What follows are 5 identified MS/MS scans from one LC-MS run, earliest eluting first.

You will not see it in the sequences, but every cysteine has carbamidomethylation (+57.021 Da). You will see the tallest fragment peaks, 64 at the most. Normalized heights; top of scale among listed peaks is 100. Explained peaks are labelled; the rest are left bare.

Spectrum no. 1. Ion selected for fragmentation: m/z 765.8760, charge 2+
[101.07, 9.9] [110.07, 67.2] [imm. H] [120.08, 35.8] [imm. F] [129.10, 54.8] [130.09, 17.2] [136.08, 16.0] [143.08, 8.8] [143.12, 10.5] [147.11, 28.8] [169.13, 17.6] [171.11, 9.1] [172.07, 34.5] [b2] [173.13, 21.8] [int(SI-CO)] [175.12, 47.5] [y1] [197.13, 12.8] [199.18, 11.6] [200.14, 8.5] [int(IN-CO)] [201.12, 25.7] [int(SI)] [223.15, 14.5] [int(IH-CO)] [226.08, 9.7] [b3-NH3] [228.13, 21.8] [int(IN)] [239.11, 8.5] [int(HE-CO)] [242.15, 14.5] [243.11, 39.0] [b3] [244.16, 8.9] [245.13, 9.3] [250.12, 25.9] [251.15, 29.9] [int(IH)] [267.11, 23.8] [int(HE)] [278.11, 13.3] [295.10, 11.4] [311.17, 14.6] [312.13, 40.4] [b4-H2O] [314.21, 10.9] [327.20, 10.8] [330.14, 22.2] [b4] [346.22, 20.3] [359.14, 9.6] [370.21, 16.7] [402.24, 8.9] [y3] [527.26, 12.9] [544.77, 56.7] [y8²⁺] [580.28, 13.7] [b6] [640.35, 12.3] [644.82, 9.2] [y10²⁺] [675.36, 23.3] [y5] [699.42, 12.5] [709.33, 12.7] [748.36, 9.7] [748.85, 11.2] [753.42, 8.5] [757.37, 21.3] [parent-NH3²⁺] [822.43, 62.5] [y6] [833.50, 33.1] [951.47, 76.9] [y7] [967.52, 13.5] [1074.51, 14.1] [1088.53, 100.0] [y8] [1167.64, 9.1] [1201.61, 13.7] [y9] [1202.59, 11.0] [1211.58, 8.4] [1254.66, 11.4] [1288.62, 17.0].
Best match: NGASIHEFCINLR
Conf.: 99%

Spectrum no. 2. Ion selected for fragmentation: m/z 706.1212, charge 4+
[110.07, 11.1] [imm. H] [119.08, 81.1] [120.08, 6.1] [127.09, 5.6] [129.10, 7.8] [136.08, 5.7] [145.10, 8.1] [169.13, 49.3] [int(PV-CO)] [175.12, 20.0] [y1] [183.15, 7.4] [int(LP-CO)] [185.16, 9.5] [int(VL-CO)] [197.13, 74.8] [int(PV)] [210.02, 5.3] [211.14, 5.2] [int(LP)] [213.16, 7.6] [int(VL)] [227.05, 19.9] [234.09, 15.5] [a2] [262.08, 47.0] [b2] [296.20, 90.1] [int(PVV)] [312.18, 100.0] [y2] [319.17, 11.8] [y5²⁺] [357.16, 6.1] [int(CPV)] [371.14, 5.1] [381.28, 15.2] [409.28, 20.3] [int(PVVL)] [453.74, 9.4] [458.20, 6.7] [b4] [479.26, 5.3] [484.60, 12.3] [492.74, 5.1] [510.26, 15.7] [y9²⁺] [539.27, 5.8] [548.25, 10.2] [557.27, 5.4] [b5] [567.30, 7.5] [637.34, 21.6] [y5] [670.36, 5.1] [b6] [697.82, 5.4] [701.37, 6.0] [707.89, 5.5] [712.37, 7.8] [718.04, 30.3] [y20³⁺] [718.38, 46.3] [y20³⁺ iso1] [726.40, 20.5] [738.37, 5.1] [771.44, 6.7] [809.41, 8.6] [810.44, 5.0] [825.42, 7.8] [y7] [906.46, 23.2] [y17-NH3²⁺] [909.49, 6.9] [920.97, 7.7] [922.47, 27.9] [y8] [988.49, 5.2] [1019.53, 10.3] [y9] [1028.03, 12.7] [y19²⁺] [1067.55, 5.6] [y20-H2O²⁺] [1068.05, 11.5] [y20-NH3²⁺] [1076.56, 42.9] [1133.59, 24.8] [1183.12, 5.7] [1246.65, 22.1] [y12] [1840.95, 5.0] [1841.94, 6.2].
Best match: TCPVVLPPETRPLN(+0.98)GLGPPSTPLDHR
Conf.: 99%

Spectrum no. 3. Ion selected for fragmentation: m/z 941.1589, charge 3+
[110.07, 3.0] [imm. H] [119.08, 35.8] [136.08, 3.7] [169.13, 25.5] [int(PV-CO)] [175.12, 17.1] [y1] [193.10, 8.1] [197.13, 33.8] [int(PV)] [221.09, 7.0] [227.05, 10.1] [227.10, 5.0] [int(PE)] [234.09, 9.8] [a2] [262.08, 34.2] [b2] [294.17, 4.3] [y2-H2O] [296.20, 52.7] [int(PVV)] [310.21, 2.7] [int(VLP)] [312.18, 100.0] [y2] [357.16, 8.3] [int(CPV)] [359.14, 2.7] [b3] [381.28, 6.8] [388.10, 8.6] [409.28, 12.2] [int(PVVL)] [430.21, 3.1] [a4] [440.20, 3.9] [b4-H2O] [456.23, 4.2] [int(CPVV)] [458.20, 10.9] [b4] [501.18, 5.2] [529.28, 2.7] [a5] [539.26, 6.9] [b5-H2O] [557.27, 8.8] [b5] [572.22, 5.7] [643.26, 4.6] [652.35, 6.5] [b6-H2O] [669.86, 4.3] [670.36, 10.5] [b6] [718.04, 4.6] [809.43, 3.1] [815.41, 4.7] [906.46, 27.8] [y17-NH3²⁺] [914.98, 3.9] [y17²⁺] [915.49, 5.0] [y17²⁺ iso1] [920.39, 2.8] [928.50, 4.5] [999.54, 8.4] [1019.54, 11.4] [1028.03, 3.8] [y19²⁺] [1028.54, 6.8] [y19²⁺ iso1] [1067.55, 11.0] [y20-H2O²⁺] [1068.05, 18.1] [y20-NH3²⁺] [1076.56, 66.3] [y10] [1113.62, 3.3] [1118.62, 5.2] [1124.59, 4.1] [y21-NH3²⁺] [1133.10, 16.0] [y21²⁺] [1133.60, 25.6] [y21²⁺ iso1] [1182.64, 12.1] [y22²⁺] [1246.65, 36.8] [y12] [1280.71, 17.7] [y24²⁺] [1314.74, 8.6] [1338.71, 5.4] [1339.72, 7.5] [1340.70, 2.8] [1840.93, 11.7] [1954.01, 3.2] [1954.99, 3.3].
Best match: TCPVVLPPETRPLN(+0.98)GLGPPSTPLDHR
Conf.: 90%

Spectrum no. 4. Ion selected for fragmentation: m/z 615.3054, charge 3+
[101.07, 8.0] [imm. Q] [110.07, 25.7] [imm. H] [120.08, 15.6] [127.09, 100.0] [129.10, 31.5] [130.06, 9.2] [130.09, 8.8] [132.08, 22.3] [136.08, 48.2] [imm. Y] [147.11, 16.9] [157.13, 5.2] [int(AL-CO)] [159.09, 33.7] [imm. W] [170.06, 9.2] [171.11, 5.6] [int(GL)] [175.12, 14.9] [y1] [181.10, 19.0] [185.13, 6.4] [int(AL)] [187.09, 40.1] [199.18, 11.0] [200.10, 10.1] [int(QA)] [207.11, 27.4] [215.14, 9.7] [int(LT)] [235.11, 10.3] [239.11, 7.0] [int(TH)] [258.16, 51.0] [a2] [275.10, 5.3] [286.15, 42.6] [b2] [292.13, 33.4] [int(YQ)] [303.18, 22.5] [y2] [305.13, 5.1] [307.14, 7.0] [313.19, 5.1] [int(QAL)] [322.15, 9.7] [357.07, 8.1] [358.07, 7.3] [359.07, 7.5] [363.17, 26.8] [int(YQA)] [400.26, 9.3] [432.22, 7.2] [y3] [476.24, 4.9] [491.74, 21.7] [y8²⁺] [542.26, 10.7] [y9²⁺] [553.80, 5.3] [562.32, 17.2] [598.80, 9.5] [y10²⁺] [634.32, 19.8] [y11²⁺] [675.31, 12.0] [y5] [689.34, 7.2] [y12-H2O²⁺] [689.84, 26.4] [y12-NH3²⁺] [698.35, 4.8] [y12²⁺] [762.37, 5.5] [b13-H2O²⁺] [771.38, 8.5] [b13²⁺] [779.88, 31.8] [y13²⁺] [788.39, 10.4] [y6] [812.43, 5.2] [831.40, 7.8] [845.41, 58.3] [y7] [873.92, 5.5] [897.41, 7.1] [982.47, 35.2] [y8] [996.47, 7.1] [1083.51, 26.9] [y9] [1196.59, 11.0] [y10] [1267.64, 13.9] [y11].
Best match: VWYQALTHGLNEEQR
Conf.: 99%

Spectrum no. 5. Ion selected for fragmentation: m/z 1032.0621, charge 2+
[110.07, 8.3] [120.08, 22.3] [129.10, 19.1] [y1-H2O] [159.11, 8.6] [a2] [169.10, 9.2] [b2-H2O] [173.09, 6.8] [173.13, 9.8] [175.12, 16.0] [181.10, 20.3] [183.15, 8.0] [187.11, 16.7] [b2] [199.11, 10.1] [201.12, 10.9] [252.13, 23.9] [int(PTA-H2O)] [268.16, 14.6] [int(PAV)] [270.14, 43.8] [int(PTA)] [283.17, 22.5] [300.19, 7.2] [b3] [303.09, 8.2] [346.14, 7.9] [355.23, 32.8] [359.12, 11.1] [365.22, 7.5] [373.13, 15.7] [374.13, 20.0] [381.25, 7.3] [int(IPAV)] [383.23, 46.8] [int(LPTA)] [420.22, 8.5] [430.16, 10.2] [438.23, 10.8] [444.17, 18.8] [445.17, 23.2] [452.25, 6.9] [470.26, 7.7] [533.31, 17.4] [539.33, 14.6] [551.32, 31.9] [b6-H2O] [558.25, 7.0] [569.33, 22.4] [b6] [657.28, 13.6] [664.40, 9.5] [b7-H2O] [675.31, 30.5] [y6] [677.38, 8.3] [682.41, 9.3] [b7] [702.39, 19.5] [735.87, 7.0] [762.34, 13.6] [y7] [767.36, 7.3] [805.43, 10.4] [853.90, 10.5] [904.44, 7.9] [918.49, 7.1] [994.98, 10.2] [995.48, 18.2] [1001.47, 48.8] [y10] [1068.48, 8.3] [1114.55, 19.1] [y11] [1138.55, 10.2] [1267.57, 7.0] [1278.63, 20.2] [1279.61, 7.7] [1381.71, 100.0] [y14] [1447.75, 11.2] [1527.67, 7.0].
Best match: SVLPTAIPAVLPAASPCSSPK
Conf.: 90%

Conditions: The origin of the sample is Homo sapiens. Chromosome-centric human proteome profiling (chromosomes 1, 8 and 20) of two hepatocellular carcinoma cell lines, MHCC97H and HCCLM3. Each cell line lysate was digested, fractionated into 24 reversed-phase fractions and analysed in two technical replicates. Precursors were fragmented using HCD.